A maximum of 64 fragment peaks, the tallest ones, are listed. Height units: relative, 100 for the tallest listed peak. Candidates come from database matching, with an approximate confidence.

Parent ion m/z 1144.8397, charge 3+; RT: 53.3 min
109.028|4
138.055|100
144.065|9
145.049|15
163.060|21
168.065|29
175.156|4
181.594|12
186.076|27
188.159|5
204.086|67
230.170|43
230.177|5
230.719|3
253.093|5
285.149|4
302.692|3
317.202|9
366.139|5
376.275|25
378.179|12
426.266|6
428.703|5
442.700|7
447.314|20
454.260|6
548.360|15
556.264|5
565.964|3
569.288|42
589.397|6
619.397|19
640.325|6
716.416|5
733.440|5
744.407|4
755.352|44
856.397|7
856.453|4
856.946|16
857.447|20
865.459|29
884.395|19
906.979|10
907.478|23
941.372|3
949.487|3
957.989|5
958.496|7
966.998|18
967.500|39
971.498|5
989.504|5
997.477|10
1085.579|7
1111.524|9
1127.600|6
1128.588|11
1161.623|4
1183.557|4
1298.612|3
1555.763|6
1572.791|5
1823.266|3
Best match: (tmt)-SHDADELN(HexNAc2Hex8)ATAK(tmt)
Certainty: strong
Runners-up: none found
Modifications: a TMT 6/10/11-plex tag on the N-terminus, an N-glycan of composition HexNAc2Hex8 on N8 and a TMT 6/10/11-plex tag on K12
Mass error: +3.2 ppm
Matched intensity: 73%
Bonds covered: 11 of 11
Order taken from the database: none
Fragment ions:
138.055 → ox HexNAc fragment
144.065 → ox HexNAc fragment
168.065 → ox HexNAc-2H2O
186.076 → ox HexNAc-H2O
204.086 → ox HexNAc
230.170 → tag ion
253.093 → int HD
285.149 → b3^2
317.202 → b1
366.139 → ox HexHexNAc
376.275 → y1
378.179 → b5^2
426.266 → a2
442.700 → b6^2
447.314 → y2
454.260 → b2
548.360 → y3
556.264 → b8^2
569.288 → b3
619.397 → y4
640.325 → b4
716.416 → y5-NH3
733.440 → y5
755.352 → b5
856.397 → a6
865.459 → Y0^2
884.395 → b6
966.998 → Y1^2
967.500 → Y1^2 iso1
997.477 → b7
1111.524 → b8
1161.623 → y9

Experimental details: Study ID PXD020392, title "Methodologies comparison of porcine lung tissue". Sample origin: Sus scrofa domesticus. Conditions of this sample: material: lung tissue; tmt mix: control and hydrogen sulfide inhalation lung samples; fraction: fraction 4. Digestion of the proteins employed trypsin. Instrument: Orbitrap Fusion Lumos, HCD.